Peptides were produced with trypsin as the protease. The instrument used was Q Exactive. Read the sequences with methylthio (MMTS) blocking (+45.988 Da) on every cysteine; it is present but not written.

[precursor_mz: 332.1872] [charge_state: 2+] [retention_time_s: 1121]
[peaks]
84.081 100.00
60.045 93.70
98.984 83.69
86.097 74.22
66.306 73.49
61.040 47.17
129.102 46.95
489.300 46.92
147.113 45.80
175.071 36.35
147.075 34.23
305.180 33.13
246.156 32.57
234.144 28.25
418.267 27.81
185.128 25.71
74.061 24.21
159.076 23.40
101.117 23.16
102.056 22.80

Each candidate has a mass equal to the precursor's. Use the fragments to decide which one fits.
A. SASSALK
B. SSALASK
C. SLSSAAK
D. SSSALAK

Result: B, SSALASK.

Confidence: 99%
Peaks accounted for: [(84.081, "immonium K-NH3"), (60.045, "a1"), (86.097, "immonium L/I"), (129.102, "y1-H2O"), (489.300, "y5"), (147.113, "y1"), (175.071, "b2"), (147.075, "a2"), (305.180, "y3"), (234.144, "y2"), (418.267, "y4"), (185.128, "internal AL"), (159.076, "internal SA")]